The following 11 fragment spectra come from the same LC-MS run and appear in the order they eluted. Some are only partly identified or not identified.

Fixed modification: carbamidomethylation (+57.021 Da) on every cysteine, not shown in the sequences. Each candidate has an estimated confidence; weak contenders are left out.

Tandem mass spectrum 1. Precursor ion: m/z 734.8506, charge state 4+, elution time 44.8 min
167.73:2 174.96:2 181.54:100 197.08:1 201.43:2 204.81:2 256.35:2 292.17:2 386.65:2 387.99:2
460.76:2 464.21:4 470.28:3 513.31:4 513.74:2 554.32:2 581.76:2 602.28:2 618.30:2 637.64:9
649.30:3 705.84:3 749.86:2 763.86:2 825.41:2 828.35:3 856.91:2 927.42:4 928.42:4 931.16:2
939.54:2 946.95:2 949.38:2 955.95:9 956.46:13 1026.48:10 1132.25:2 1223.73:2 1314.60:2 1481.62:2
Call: MCLAHSAGVVPTSQSLADM(+15.99)QDHAPAIGR (high, 90%)
Intensity explained: 34%
Organism: Homo sapiens
Observed mass: 2935.373 Da
Annotated peaks:
167.73:2 [?] 174.96:2 [?] 181.54:100 [?] 197.08:1 [?] 201.43:2 [?] 204.81:2 [?] 256.35:2 [?] 292.17:2 [?] 386.65:2 [?] 387.99:2 [?]
460.76:2 [?] 464.21:4 [b9^2] 470.28:3 [?] 513.31:4 [y5] 513.74:2 [b10^2] 554.32:2 [?] 581.76:2 [?] 602.28:2 [?] 618.30:2 [?] 637.64:9 [y18^3]
649.30:3 [y12^2] 705.84:3 [y13^2] 749.86:2 [?] 763.86:2 [b15^2] 825.41:2 [?] 828.35:3 [b8] 856.91:2 [y16^2] 927.42:4 [b9] 928.42:4 [b9 13C] 931.16:2 [?]
939.54:2 [?] 946.95:2 [y18-18^2] 949.38:2 [?] 955.95:9 [y18^2] 956.46:13 [y18^2 13C] 1026.48:10 [b10] 1132.25:2 [?] 1223.73:2 [?] 1314.60:2 [?] 1481.62:2 [?]

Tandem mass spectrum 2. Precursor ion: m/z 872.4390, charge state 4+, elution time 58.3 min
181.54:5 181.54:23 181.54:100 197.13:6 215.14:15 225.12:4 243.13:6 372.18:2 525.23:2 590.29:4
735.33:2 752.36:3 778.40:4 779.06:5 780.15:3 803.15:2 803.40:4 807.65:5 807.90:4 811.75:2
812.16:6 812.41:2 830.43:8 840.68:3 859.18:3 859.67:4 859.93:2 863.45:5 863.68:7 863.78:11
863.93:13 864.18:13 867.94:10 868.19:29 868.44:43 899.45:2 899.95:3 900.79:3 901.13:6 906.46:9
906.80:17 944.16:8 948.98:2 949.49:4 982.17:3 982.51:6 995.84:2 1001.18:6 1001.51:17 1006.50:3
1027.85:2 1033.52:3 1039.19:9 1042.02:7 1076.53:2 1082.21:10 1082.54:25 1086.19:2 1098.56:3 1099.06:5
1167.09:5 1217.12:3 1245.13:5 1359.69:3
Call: ELENGNLEVGVHIADVSHFIRPGNALDQESAR (high, 90%)
Intensity explained: 55%
Organism: Homo sapiens
Observed mass: 3485.727 Da
Annotated peaks:
181.54:5 [?] 181.54:23 [?] 181.54:100 [?] 197.13:6 [?] 215.14:15 [a2] 225.12:4 [b2-18] 243.13:6 [b2] 372.18:2 [b3] 525.23:2 [b5-18] 590.29:4 [y5]
735.33:2 [?] 752.36:3 [b7-18] 778.40:4 [y21^3] 779.06:5 [?] 780.15:3 [?] 803.15:2 [?] 803.40:4 [?] 807.65:5 [?] 807.90:4 [?] 811.75:2 [?]
812.16:6 [?] 812.41:2 [?] 830.43:8 [y23^3] 840.68:3 [?] 859.18:3 [?] 859.67:4 [?] 859.93:2 [?] 863.45:5 [y24^3] 863.68:7 [?] 863.78:11 [y24^3 13C]
863.93:13 [?] 864.18:13 [?] 867.94:10 [prec-18^4] 868.19:29 [prec-17^4] 868.44:43 [prec-17^4 13C] 899.45:2 [y16^2] 899.95:3 [y16^2 13C] 900.79:3 [?] 901.13:6 [?] 906.46:9 [y25^3]
906.80:17 [y25^3 13C] 944.16:8 [y26^3] 948.98:2 [y17^2] 949.49:4 [y17^2 13C] 982.17:3 [y27^3] 982.51:6 [y27^3 13C] 995.84:2 [?] 1001.18:6 [y28^3] 1001.51:17 [y28^3 13C] 1006.50:3 [y18^2]
1027.85:2 [?] 1033.52:3 [?] 1039.19:9 [y29^3] 1042.02:7 [y19^2] 1076.53:2 [?] 1082.21:10 [y30^3] 1082.54:25 [y30^3 13C] 1086.19:2 [?] 1098.56:3 [y20^2] 1099.06:5 [y20^2 13C]
1167.09:5 [y21^2] 1217.12:3 [?] 1245.13:5 [y23^2] 1359.69:3 [?]

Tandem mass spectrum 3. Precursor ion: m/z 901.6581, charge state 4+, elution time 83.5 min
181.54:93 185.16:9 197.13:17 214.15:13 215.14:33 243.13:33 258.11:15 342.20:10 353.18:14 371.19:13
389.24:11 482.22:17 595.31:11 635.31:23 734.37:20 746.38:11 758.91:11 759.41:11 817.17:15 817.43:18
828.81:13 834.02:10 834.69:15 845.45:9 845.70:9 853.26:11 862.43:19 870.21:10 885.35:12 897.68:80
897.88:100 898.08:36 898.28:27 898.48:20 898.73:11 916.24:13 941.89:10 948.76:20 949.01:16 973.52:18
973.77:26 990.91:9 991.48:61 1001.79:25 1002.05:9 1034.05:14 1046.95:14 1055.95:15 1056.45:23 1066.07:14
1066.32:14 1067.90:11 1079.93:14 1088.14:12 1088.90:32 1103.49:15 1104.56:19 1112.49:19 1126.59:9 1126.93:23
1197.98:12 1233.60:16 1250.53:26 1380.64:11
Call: EIVPYNM(+15.99)AHNAEHEACDLLM(+15.99)EIEQVDMLEK (high, 90%)
Intensity explained: 33%
Organism: Homo sapiens
Observed mass: 3602.603 Da
Annotated peaks:
181.54:93 [?] 185.16:9 [?] 197.13:17 [?] 214.15:13 [?] 215.14:33 [a2] 243.13:33 [b2] 258.11:15 [?] 342.20:10 [b3] 353.18:14 [int(IEQ-18)] 371.19:13 [int(IEQ)]
389.24:11 [y3] 482.22:17 [?] 595.31:11 [?] 635.31:23 [y5] 734.37:20 [y6] 746.38:11 [?] 758.91:11 [?] 759.41:11 [?] 817.17:15 [?] 817.43:18 [?]
828.81:13 [?] 834.02:10 [b21^3] 834.69:15 [?] 845.45:9 [?] 845.70:9 [?] 853.26:11 [?] 862.43:19 [y7] 870.21:10 [?] 885.35:12 [?] 897.68:80 [?]
897.88:100 [?] 898.08:36 [?] 898.28:27 [?] 898.48:20 [?] 898.73:11 [?] 916.24:13 [?] 941.89:10 [b16^2] 948.76:20 [?] 949.01:16 [?] 973.52:18 [?]
973.77:26 [?] 990.91:9 [?] 991.48:61 [y8] 1001.79:25 [?] 1002.05:9 [?] 1034.05:14 [?] 1046.95:14 [b18-18^2] 1055.95:15 [b18^2] 1056.45:23 [b18^2 13C] 1066.07:14 [?]
1066.32:14 [?] 1067.90:11 [?] 1079.93:14 [?] 1088.14:12 [y27^3] 1088.90:32 [?] 1103.49:15 [b19-18^2] 1104.56:19 [y9] 1112.49:19 [b19^2] 1126.59:9 [?] 1126.93:23 [?]
1197.98:12 [?] 1233.60:16 [y10] 1250.53:26 [b21^2] 1380.64:11 [y11]

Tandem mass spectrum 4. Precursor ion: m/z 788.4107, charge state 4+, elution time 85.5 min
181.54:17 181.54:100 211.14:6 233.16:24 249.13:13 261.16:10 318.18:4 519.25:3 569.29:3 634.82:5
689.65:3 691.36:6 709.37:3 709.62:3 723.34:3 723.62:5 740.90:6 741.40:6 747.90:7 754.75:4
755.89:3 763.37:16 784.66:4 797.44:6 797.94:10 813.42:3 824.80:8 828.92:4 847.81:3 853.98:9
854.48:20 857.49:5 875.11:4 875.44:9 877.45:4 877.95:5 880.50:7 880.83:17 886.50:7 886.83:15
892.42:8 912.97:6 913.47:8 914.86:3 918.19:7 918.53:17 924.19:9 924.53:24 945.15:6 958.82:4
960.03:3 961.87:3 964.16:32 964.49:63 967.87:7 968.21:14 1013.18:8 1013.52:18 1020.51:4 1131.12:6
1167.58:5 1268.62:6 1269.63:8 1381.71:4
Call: IFGPIWNRDNIACVILTFKEPFGTEGR (very high, 99%)
Intensity explained: 44%
Organism: Homo sapiens
Observed mass: 3149.614 Da
Annotated peaks:
181.54:17 [?] 181.54:100 [?] 211.14:6 [?] 233.16:24 [a2] 249.13:13 [?] 261.16:10 [b2] 318.18:4 [b3] 519.25:3 [y5] 569.29:3 [?] 634.82:5 [y11^2]
689.65:3 [?] 691.36:6 [y12^2] 709.37:3 [?] 709.62:3 [?] 723.34:3 [?] 723.62:5 [?] 740.90:6 [?] 741.40:6 [?] 747.90:7 [y13^2] 754.75:4 [?]
755.89:3 [?] 763.37:16 [y7] 784.66:4 [?] 797.44:6 [y14^2] 797.94:10 [y14^2 13C] 813.42:3 [?] 824.80:8 [?] 828.92:4 [b14^2] 847.81:3 [?] 853.98:9 [?]
854.48:20 [?] 857.49:5 [?] 875.11:4 [y22^3] 875.44:9 [y22^3 13C] 877.45:4 [y15^2] 877.95:5 [y15^2 13C] 880.50:7 [?] 880.83:17 [?] 886.50:7 [?] 886.83:15 [?]
892.42:8 [y8] 912.97:6 [y16^2] 913.47:8 [y16^2 13C] 914.86:3 [?] 918.19:7 [?] 918.53:17 [?] 924.19:9 [?] 924.53:24 [?] 945.15:6 [y24^3] 958.82:4 [?]
960.03:3 [?] 961.87:3 [?] 964.16:32 [y25^3] 964.49:63 [y25^3 13C] 967.87:7 [?] 968.21:14 [?] 1013.18:8 [y26^3] 1013.52:18 [y26^3 13C] 1020.51:4 [y9] 1131.12:6 [?]
1167.58:5 [y10] 1268.62:6 [y11] 1269.63:8 [y11 13C] 1381.71:4 [y12]

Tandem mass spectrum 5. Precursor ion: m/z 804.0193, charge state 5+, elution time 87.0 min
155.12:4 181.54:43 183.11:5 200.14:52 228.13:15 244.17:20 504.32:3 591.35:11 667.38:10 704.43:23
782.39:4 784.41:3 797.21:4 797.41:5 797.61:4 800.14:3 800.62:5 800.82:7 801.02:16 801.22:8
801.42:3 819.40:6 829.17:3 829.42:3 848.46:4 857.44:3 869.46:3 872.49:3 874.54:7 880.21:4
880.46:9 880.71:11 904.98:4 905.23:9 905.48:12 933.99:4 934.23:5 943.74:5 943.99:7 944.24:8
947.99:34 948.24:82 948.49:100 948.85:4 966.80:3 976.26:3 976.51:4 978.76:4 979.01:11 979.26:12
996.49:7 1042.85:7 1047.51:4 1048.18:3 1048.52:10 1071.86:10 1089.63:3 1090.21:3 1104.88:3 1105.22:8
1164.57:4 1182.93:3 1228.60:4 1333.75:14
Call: NLGDVGEKETETEVLLLEHDVPHQPFSQAVLSFLPK (high, 90%)
Intensity explained: 34%
Organism: Homo sapiens
Observed mass: 4015.060 Da
Annotated peaks:
155.12:4 [?] 181.54:43 [?] 183.11:5 [?] 200.14:52 [a2] 228.13:15 [b2] 244.17:20 [y2] 504.32:3 [y4] 591.35:11 [y5] 667.38:10 [y12^2] 704.43:23 [y6]
782.39:4 [?] 784.41:3 [?] 797.21:4 [?] 797.41:5 [?] 797.61:4 [?] 800.14:3 [?] 800.62:5 [prec-17^5] 800.82:7 [prec-17^5 13C] 801.02:16 [prec-17^5 13C2] 801.22:8 [prec-17^5 13C3]
801.42:3 [?] 819.40:6 [?] 829.17:3 [?] 829.42:3 [?] 848.46:4 [y15^2] 857.44:3 [?] 869.46:3 [?] 872.49:3 [?] 874.54:7 [y8] 880.21:4 [?]
880.46:9 [?] 880.71:11 [?] 904.98:4 [?] 905.23:9 [?] 905.48:12 [?] 933.99:4 [?] 934.23:5 [?] 943.74:5 [?] 943.99:7 [?] 944.24:8 [?]
947.99:34 [?] 948.24:82 [?] 948.49:100 [?] 948.85:4 [y25^3] 966.80:3 [?] 976.26:3 [?] 976.51:4 [?] 978.76:4 [?] 979.01:11 [?] 979.26:12 [?]
996.49:7 [?] 1042.85:7 [?] 1047.51:4 [?] 1048.18:3 [b28^3] 1048.52:10 [b28^3 13C] 1071.86:10 [b29^3] 1089.63:3 [y10] 1090.21:3 [?] 1104.88:3 [b30^3] 1105.22:8 [b30^3 13C]
1164.57:4 [?] 1182.93:3 [?] 1228.60:4 [?] 1333.75:14 [y12]

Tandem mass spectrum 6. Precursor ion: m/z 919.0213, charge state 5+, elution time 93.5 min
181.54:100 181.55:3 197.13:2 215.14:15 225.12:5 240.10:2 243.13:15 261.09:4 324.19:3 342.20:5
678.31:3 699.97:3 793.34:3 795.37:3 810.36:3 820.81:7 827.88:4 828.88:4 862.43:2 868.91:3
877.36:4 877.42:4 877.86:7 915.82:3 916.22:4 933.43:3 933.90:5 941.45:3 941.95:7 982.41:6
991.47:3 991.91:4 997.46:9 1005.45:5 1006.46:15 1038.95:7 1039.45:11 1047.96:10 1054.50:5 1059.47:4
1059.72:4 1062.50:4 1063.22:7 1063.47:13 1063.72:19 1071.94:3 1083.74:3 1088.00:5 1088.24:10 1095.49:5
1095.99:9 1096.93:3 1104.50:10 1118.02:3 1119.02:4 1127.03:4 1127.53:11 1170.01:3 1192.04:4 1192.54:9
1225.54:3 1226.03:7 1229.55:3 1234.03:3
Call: EIVPYNMAHNAEHEACDLLMEIEQVDMLEKDIDENAYAK (high, 90%)
Intensity explained: 42%
Organism: Homo sapiens
Observed mass: 4590.070 Da
Annotated peaks:
181.54:100 [?] 181.55:3 [?] 197.13:2 [?] 215.14:15 [a2] 225.12:5 [b2-18] 240.10:2 [?] 243.13:15 [b2] 261.09:4 [?] 324.19:3 [b3-18] 342.20:5 [b3]
678.31:3 [y6-17] 699.97:3 [?] 793.34:3 [y7-17] 795.37:3 [y20^3] 810.36:3 [y7] 820.81:7 [?] 827.88:4 [y14^2] 828.88:4 [?] 862.43:2 [?] 868.91:3 [y15-17^2]
877.36:4 [?] 877.42:4 [y15^2] 877.86:7 [?] 915.82:3 [?] 916.22:4 [?] 933.43:3 [?] 933.90:5 [b16^2] 941.45:3 [y16^2] 941.95:7 [y16^2 13C] 982.41:6 [b17-18^2]
991.47:3 [?] 991.91:4 [?] 997.46:9 [y17-17^2] 1005.45:5 [?] 1006.46:15 [?] 1038.95:7 [b18-18^2] 1039.45:11 [b18-17^2] 1047.96:10 [b18^2] 1054.50:5 [?] 1059.47:4 [?]
1059.72:4 [?] 1062.50:4 [y18^2] 1063.22:7 [?] 1063.47:13 [?] 1063.72:19 [?] 1071.94:3 [?] 1083.74:3 [?] 1088.00:5 [?] 1088.24:10 [?] 1095.49:5 [b19-18^2]
1095.99:9 [b19-17^2] 1096.93:3 [?] 1104.50:10 [b19^2] 1118.02:3 [y19-18^2] 1119.02:4 [?] 1127.03:4 [y19^2] 1127.53:11 [y19^2 13C] 1170.01:3 [b20^2] 1192.04:4 [?] 1192.54:9 [y20^2]
1225.54:3 [b21-18^2] 1226.03:7 [b21-17^2] 1229.55:3 [?] 1234.03:3 [?]

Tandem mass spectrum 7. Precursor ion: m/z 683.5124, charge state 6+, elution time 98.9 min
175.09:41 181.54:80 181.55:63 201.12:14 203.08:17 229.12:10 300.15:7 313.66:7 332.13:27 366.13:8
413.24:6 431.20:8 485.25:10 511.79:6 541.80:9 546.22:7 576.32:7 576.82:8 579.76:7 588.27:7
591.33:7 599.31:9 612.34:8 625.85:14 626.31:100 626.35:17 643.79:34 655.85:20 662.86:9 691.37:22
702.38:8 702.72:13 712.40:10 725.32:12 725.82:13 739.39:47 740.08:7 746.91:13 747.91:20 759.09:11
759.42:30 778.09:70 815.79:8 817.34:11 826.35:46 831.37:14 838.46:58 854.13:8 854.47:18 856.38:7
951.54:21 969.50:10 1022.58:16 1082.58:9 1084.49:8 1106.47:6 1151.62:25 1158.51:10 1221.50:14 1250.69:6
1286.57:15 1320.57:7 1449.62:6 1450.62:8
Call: AMEVDERPTEQYSDIGGLDKQIQELVEAIVLPMNHK (very high, 99%)
Intensity explained: 71%
Organism: Homo sapiens
Observed mass: 4095.031 Da
Annotated peaks:
175.09:41 [a2] 181.54:80 [?] 181.55:63 [?] 201.12:14 [int(EV-28)] 203.08:17 [b2] 229.12:10 [int(EV)] 300.15:7 [int(VEA)] 313.66:7 [y5^2] 332.13:27 [b3] 366.13:8 [int(YSD)]
413.24:6 [int(LVEA)] 431.20:8 [b4] 485.25:10 [?] 511.79:6 [y9^2] 541.80:9 [?] 546.22:7 [b5] 576.32:7 [y10^2] 576.82:8 [y10^2 13C] 579.76:7 [b10^2] 588.27:7 [?]
591.33:7 [?] 599.31:9 [?] 612.34:8 [?] 625.85:14 [y11^2] 626.31:100 [y5] 626.35:17 [y11^2 13C] 643.79:34 [b11^2] 655.85:20 [?] 662.86:9 [?] 691.37:22 [?]
702.38:8 [y18^3] 702.72:13 [y18^3 13C] 712.40:10 [?] 725.32:12 [b12^2] 725.82:13 [b12^2 13C] 739.39:47 [y6] 740.08:7 [y19^3] 746.91:13 [y13^2] 747.91:20 [?] 759.09:11 [y20^3]
759.42:30 [y20^3 13C] 778.09:70 [y21^3] 815.79:8 [y22^3] 817.34:11 [b14-18^2] 826.35:46 [b14^2] 831.37:14 [b7] 838.46:58 [y7] 854.13:8 [y23^3] 854.47:18 [y23^3 13C] 856.38:7 [?]
951.54:21 [y8] 969.50:10 [?] 1022.58:16 [y9] 1082.58:9 [?] 1084.49:8 [?] 1106.47:6 [?] 1151.62:25 [y10] 1158.51:10 [b10] 1221.50:14 [?] 1250.69:6 [y11]
1286.57:15 [b11] 1320.57:7 [?] 1449.62:6 [b12] 1450.62:8 [b12 13C]

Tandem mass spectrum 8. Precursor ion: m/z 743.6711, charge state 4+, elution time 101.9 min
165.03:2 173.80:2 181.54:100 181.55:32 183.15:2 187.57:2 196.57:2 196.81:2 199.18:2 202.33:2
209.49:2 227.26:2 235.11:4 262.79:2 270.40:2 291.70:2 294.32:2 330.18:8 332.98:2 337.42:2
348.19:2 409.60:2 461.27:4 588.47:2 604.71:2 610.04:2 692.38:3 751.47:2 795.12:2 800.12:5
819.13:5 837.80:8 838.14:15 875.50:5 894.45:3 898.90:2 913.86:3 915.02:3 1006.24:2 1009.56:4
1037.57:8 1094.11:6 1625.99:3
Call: FSILGGPILGTSVASHLAELLHEELVLR (low, 60%)
Observed mass: 2970.655 Da
Annotated peaks:
165.03:2 [?] 173.80:2 [?] 181.54:100 [?] 181.55:32 [?] 183.15:2 [?] 187.57:2 [?] 196.57:2 [?] 196.81:2 [?] 199.18:2 [?] 202.33:2 [?]
209.49:2 [?] 227.26:2 [?] 235.11:4 [b2] 262.79:2 [?] 270.40:2 [?] 291.70:2 [?] 294.32:2 [?] 330.18:8 [b3-18] 332.98:2 [?] 337.42:2 [?]
348.19:2 [b3] 409.60:2 [?] 461.27:4 [b4] 588.47:2 [?] 604.71:2 [?] 610.04:2 [?] 692.38:3 [?] 751.47:2 [?] 795.12:2 [?] 800.12:5 [?]
819.13:5 [?] 837.80:8 [y24^3] 838.14:15 [y24^3 13C] 875.50:5 [y25^3] 894.45:3 [?] 898.90:2 [?] 913.86:3 [?] 915.02:3 [y16^2] 1006.24:2 [?] 1009.56:4 [?]
1037.57:8 [y19^2] 1094.11:6 [y20^2] 1625.99:3 [?]

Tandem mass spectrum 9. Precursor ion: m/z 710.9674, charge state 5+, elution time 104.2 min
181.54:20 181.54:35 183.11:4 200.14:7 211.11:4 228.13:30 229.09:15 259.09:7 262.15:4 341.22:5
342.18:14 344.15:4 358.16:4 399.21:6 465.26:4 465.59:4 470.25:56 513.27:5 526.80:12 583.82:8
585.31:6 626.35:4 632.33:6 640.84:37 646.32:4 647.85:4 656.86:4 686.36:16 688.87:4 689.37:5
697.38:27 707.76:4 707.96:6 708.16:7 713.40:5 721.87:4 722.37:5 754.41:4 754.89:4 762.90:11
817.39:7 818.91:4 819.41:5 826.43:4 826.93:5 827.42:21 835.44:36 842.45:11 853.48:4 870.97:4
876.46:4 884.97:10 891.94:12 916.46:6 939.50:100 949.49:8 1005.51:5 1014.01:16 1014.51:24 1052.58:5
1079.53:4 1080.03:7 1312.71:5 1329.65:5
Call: LNIGDLQVTKETIEDVEEMLNNLPGVTSVHSR (very high, 99%)
Intensity explained: 84%
Organism: Homo sapiens
Observed mass: 3549.801 Da
Annotated peaks:
181.54:20 [?] 181.54:35 [?] 183.11:4 [?] 200.14:7 [a2] 211.11:4 [b2-17] 228.13:30 [b2] 229.09:15 [int(NN)] 259.09:7 [int(EE)] 262.15:4 [y2] 341.22:5 [b3]
342.18:14 [int(LNN)] 344.15:4 [int(EDV)] 358.16:4 [int(IED)] 399.21:6 [y3] 465.26:4 [y13^3] 465.59:4 [y13^3 13C] 470.25:56 [y9^2] 513.27:5 [b5] 526.80:12 [y10^2] 583.82:8 [y11^2]
585.31:6 [y5] 626.35:4 [b6] 632.33:6 [y12-17^2] 640.84:37 [y12^2] 646.32:4 [?] 647.85:4 [b12-18^2] 656.86:4 [b12^2] 686.36:16 [y6] 688.87:4 [y13-17^2] 689.37:5 [y13-17^2 13C]
697.38:27 [y13^2] 707.76:4 [?] 707.96:6 [?] 708.16:7 [?] 713.40:5 [b13^2] 721.87:4 [?] 722.37:5 [?] 754.41:4 [b7] 754.89:4 [?] 762.90:11 [y14^2]
817.39:7 [?] 818.91:4 [y15-17^2] 819.41:5 [y15-17^2 13C] 826.43:4 [b15-18^2] 826.93:5 [b15-17^2] 827.42:21 [y15^2] 835.44:36 [b15^2] 842.45:11 [y8] 853.48:4 [b8] 870.97:4 [?]
876.46:4 [b16-17^2] 884.97:10 [b16^2] 891.94:12 [y16^2] 916.46:6 [?] 939.50:100 [y9] 949.49:8 [b17^2] 1005.51:5 [b18-17^2] 1014.01:16 [b18^2] 1014.51:24 [b18^2 13C] 1052.58:5 [y10]
1079.53:4 [b19^2] 1080.03:7 [b19^2 13C] 1312.71:5 [b12] 1329.65:5 [?]

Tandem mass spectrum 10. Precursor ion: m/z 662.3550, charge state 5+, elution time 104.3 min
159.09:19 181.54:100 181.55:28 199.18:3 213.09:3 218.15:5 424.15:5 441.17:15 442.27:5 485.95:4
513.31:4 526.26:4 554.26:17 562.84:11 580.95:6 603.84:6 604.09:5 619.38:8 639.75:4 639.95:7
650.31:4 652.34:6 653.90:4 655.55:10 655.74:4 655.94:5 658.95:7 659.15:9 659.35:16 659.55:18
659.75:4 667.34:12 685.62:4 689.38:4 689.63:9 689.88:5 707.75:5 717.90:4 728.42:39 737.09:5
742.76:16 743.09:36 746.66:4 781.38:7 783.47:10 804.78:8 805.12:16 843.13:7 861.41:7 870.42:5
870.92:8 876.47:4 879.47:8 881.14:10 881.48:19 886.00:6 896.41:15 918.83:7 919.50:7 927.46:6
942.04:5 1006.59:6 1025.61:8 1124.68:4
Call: DPNNLLNDWSQKLNSLMSLVNKTTHLIAK (very high, 99%)
Intensity explained: 60%
Organism: Homo sapiens
Observed mass: 3306.739 Da
Annotated peaks:
159.09:19 [Imm-W] 181.54:100 [?] 181.55:28 [?] 199.18:3 [?] 213.09:3 [b2] 218.15:5 [y2] 424.15:5 [b4-17] 441.17:15 [b4] 442.27:5 [y12^3] 485.95:4 [y13^3]
513.31:4 [y9^2] 526.26:4 [a5] 554.26:17 [b5] 562.84:11 [y10^2] 580.95:6 [?] 603.84:6 [?] 604.09:5 [?] 619.38:8 [y11^2] 639.75:4 [?] 639.95:7 [?]
650.31:4 [b6-17] 652.34:6 [?] 653.90:4 [y12-18^2] 655.55:10 [?] 655.74:4 [?] 655.94:5 [?] 658.95:7 [prec-17^5] 659.15:9 [prec-17^5 13C] 659.35:16 [prec-17^5 13C2] 659.55:18 [prec-17^5 13C3]
659.75:4 [?] 667.34:12 [b6] 685.62:4 [?] 689.38:4 [?] 689.63:9 [?] 689.88:5 [?] 707.75:5 [?] 717.90:4 [?] 728.42:39 [y13^2] 737.09:5 [?]
742.76:16 [y20^3] 743.09:36 [y20^3 13C] 746.66:4 [?] 781.38:7 [b7] 783.47:10 [y7] 804.78:8 [y21^3] 805.12:16 [y21^3 13C] 843.13:7 [y22^3] 861.41:7 [b15-18^2] 870.42:5 [b15^2]
870.92:8 [b15^2 13C] 876.47:4 [?] 879.47:8 [?] 881.14:10 [y23^3] 881.48:19 [y23^3 13C] 886.00:6 [?] 896.41:15 [b8] 918.83:7 [y24^3] 919.50:7 [?] 927.46:6 [?]
942.04:5 [y17^2] 1006.59:6 [?] 1025.61:8 [y9] 1124.68:4 [y10]

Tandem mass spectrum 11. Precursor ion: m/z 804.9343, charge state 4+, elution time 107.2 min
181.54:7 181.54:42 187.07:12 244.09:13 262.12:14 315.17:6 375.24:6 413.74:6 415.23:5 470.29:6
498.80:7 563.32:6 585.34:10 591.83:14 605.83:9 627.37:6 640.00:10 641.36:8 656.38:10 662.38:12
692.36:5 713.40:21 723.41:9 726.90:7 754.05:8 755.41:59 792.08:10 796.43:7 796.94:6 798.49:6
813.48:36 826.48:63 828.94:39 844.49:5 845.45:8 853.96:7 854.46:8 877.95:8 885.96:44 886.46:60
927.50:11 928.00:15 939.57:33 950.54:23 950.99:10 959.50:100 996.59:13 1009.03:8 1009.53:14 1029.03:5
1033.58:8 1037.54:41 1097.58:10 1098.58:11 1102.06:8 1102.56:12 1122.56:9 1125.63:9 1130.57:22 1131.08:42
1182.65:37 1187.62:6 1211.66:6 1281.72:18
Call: AFTLGLAGLLGEGVFNFGELLM(+15.99)HPVLESLR (very high, 99%)
Intensity explained: 84%
Organism: Homo sapiens
Observed mass: 3215.708 Da
Annotated peaks:
181.54:7 [?] 181.54:42 [?] 187.07:12 [int(GE)] 244.09:13 [int(GEG)] 262.12:14 [int(FN)] 315.17:6 [?] 375.24:6 [y3] 413.74:6 [?] 415.23:5 [b4-18] 470.29:6 [?]
498.80:7 [?] 563.32:6 [?] 585.34:10 [b6-18] 591.83:14 [?] 605.83:9 [y10^2] 627.37:6 [?] 640.00:10 [y16^3] 641.36:8 [?] 656.38:10 [b7-18] 662.38:12 [y11^2]
692.36:5 [?] 713.40:21 [b8-18] 723.41:9 [y13-64^2] 726.90:7 [y12^2] 754.05:8 [y20^3] 755.41:59 [y13^2] 792.08:10 [?] 796.43:7 [?] 796.94:6 [y14-64^2] 798.49:6 [?]
813.48:36 [y7] 826.48:63 [b9-18] 828.94:39 [y14^2] 844.49:5 [b9] 845.45:8 [?] 853.96:7 [y15-64^2] 854.46:8 [y15-64^2 13C] 877.95:8 [?] 885.96:44 [y15^2] 886.46:60 [y15^2 13C]
927.50:11 [y16-64^2] 928.00:15 [y16-64^2 13C] 939.57:33 [b10-18] 950.54:23 [y8] 950.99:10 [y16-17^2] 959.50:100 [y16^2] 996.59:13 [b11-18] 1009.03:8 [y17^2] 1009.53:14 [y17^2 13C] 1029.03:5 [y18-17^2]
1033.58:8 [y9-64] 1037.54:41 [y18^2] 1097.58:10 [y9] 1098.58:11 [y20-64^2] 1102.06:8 [y19^2] 1102.56:12 [y19^2 13C] 1122.56:9 [?] 1125.63:9 [b12-18] 1130.57:22 [y20^2] 1131.08:42 [y20^2 13C]
1182.65:37 [b13-18] 1187.62:6 [?] 1211.66:6 [?] 1281.72:18 [b14-18]

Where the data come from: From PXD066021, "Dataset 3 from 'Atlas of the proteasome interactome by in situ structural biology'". Species: Homo sapiens. Conditions of this sample: strain: HCT116; material: cells; genotype: RPN11 biotin-TEV tagged knock-in; treatment: in situ SDA UV crosslinking. Digested with trypsin. What were the spectra measured on? Orbitrap Eclipse.